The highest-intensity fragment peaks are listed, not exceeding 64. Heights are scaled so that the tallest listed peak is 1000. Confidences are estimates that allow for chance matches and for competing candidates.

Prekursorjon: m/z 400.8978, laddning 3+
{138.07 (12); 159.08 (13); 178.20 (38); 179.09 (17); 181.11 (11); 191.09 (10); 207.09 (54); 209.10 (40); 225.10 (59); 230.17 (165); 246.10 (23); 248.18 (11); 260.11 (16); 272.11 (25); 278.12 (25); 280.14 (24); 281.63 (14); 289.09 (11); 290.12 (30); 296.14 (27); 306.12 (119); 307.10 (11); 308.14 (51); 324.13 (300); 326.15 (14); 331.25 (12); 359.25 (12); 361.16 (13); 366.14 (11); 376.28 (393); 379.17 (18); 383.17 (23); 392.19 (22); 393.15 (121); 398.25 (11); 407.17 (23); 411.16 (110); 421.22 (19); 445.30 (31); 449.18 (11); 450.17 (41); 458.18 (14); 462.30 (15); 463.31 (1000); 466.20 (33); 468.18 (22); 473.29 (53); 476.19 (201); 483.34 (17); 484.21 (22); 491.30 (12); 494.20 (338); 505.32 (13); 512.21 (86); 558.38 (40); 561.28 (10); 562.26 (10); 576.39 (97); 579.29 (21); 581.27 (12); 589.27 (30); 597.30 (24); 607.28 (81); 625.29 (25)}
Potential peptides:
1) DAHSTLLSK[+229.1629]	99%
PTMs: a TMT 6/10/11-plex tag on K9
Mass error: +0.2 ppm
Share of listed intensity explained: 78%
Backbone bonds with an ion: 6 of 8
Taxon: Mus musculus
Neutral mass: 1199.672 Da
Residues the ladder does not order: D1-H3
Peak assignments: {"y_1 +K[+229.1629]": 376.28, "y_2 +S": 463.31, "y_3 +L": 576.39, "b_3 +DAH": 324.13, "b_4 +S": 411.16, "b_5 +T": 512.21, "b_6 +L": 625.29, "y_1-17": 359.25, "y_2-18": 445.30, "y_3-18": 558.38, "b_3-18": 306.12, "b_4-18": 393.15, "b_5-18": 494.20, "b_6-18": 607.28, "a_2": 159.08, "a_3": 296.14, "a_4": 383.17, "a_5": 484.21, "a_6": 597.30, "internal-AH-28": 181.11, "internal-HS-18": 207.09, "internal-AH": 209.10, "internal-HS": 225.10, "internal-HST-18": 308.14, "internal-HST": 326.15, "tag ion": 230.17}

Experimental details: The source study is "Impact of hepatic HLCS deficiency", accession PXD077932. The sample was sourced from Mus musculus. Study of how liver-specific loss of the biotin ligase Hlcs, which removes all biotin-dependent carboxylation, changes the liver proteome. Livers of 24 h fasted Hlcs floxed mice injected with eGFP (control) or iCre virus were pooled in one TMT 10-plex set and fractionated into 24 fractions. Proteins were cut into peptides with trypsin. Instrument used: Orbitrap Fusion Lumos. Fragmentation used: HCD.